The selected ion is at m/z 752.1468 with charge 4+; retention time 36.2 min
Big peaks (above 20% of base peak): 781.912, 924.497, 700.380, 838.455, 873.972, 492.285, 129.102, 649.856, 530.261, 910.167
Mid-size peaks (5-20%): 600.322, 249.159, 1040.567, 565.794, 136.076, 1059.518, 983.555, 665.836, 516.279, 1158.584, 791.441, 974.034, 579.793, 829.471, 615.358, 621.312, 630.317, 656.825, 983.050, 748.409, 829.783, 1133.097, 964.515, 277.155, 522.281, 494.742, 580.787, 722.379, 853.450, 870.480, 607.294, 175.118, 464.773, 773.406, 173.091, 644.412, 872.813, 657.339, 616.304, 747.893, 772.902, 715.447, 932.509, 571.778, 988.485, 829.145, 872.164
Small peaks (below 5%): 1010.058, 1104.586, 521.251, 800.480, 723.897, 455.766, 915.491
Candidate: KLAEKGDMDAVTALYTVTDLPEAELRR
Confidence in the match: 90%
Mods: none; Theoretical neutral mass: 3004.5539 Da; Mass error: +1.4 ppm; Share of listed intensity explained: 69%; Bonds covered: 12 of 26; Taxon: Akkermansia muciniphila; Precursor neutral mass: 3004.558 Da
Ion assignments: {"175.118": "y1", "870.480": "y7", "983.555": "y8", "492.285": "y8^2", "600.322": "y10^2", "649.856": "y11^2", "700.380": "y12^2", "781.912": "y13^2", "838.455": "y14^2", "873.972": "y15^2", "924.497": "y16^2", "974.034": "y17^2", "988.485": "b9", "494.742": "b9^2", "1059.518": "b10", "530.261": "b10^2", "1158.584": "b11", "579.793": "b11^2", "630.317": "b12^2", "665.836": "b13^2", "722.379": "b14^2", "853.450": "y7-17", "772.902": "y13-18^2", "773.406": "y13-17^2", "915.491": "y16-18^2", "521.251": "b10-18^2", "621.312": "b12-18^2", "747.893": "parent-17^4", "173.091": "int. TA", "249.159": "int. LY-28", "277.155": "int. LY", "136.076": "Y immonium"}

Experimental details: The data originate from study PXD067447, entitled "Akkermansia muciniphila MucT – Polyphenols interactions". Sample species: Akkermansia muciniphila ATCC BAA-835. Conditions of this sample: strain: MucT (ATCC BAA-835); material: cells; medium: basal medium; treatment: vehicle control; time: 21 h. Digest: trypsin. MS instrument: Orbitrap Exploris 480 | fragmentation: HCD.